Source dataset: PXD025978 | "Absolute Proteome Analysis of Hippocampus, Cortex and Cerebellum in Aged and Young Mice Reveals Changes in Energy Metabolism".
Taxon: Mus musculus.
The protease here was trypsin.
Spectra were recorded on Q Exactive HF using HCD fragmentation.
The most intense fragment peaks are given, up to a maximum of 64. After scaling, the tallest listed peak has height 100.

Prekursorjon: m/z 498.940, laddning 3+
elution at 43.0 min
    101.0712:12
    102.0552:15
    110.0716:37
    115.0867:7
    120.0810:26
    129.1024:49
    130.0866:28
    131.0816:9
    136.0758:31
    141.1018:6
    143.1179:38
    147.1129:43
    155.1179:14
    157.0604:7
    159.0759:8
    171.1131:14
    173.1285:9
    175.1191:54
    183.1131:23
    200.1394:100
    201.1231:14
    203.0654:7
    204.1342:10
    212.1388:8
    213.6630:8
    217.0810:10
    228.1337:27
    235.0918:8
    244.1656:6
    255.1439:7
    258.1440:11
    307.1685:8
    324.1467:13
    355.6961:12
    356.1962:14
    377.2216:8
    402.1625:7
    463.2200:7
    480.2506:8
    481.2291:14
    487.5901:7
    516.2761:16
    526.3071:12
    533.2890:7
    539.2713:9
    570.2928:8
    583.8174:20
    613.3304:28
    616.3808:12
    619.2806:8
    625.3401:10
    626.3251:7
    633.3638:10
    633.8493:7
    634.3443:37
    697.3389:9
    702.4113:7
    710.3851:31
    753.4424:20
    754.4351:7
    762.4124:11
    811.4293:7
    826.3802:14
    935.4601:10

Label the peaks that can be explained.
147.1129 [y(1) +K], 616.3808 [y(5)], 753.4424 [y(6) +H], 377.2216 [y(6)^2], 526.3071 [y(9)^2 +ANI], 583.8174 [y(10)^2 +D], 634.3443 [y(11)^2 +T], 228.1337 [b(2) +NL], 129.1024 [y(1)-H2O], 130.0866 [y(1)-NH3], 625.3401 [y(11)-H2O^2], 200.1394 [a(2)], 402.1625 [int(TDAN)], 102.0552 [imm E], 110.0716 [imm H]

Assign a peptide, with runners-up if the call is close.
NLTDANIHELARK (99%)